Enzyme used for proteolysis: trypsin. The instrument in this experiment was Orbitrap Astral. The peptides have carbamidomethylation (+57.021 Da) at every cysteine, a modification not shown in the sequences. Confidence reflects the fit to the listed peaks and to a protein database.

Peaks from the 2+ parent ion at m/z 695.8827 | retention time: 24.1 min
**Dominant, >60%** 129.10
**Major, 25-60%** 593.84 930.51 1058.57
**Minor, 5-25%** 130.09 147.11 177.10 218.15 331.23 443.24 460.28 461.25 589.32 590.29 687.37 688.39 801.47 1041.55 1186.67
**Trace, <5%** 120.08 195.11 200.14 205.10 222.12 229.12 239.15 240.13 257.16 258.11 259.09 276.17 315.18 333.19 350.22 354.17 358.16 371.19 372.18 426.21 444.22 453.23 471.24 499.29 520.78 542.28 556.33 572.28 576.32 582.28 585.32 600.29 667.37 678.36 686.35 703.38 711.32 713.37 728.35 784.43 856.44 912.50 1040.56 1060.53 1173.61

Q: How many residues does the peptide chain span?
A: 12 amino acid residues.

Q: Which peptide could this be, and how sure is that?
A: GFKQEIVEELAK
Confidence: 0.99

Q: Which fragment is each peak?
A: 120.08 is imm(F), 129.10 is y1-H2O, 130.09 is y1-NH3, 147.11 is y1, 177.10 is a2, 200.14 is y2-H2O, 205.10 is b2, 218.15 is y2, 229.12 is internal VE, 257.16 is internal KQ, 258.11 is internal QE, 259.09 is internal EE, 276.17 is internal FK, 315.18 is b3-H2O, 331.23 is y3, 333.19 is b3, 354.17 is internal EEL-H2O, 358.16 is internal VEE, 371.19 is internal QEI, 372.18 is internal EEL, 443.24 is b4-H2O, 444.22 is b4-NH3, 460.28 is y4, 461.25 is b4, 471.24 is internal EIVE, 499.29 is internal KQEI, 520.78 is y9-H2O++, 572.28 is b5-H2O, 585.32 is y10-NH3++, 589.32 is y5, 590.29 is b5, 593.84 is y10++, 667.37 is y11++, 686.35 is b6-NH3, 687.37 is prec-NH3++, 688.39 is y6, 703.38 is b6, 784.43 is b7-H2O, 801.47 is y7, 912.50 is y8-H2O, 930.51 is y8, 1040.56 is y9-H2O, 1041.55 is y9-NH3, 1058.57 is y9, 1060.53 is b9, 1173.61 is b10, 1186.67 is y10

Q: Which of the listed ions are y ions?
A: y1, y2, y3, y4, y5, y6, y7, y8, y9, y10 and y11.

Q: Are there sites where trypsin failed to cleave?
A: Yes: after K3 (1 in all).